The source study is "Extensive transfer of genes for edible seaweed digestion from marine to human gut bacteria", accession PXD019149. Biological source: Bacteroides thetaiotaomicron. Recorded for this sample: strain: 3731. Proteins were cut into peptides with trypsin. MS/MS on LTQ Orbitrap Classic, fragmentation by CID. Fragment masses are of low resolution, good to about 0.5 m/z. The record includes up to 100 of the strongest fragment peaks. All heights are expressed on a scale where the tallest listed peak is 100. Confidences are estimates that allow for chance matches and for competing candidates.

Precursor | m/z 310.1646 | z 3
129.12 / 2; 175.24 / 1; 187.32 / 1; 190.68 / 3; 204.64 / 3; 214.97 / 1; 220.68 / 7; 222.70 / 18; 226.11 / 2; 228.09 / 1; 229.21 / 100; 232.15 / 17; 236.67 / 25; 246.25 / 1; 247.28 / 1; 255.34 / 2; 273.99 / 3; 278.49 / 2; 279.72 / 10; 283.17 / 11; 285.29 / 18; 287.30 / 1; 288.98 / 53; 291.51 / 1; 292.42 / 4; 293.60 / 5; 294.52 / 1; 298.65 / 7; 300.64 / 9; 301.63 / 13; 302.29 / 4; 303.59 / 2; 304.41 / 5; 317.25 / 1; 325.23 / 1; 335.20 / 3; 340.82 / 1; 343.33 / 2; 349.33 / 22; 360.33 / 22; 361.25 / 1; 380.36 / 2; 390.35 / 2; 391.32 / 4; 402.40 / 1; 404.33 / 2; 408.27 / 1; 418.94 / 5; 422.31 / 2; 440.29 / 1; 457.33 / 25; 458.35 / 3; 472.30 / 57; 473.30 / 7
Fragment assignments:
| m/z | ion |
|---|---|
| 232.15 | y2 |
| 360.33 | y3 |
| 457.33 | y4 |
| 229.21 | y4^2 |
| 391.32 | y7^2 |
| 472.30 | b4 |
| 236.67 | b4^2 |
| 285.29 | b5^2 |
| 349.33 | b6^2 |
| 361.25 | y3+i |
| 458.35 | y4+i |
| 473.30 | b4+i |
Sequences that fit:
#1 M[Oxidation]RPAPQGR (99%)
Mods: oxidation on M1
Chemical formula: C37H65N15O11S
Precursor error: +1.2 ppm
Cleavages seen: 4 of 7
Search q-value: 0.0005
Measured neutral mass: 927.472 Da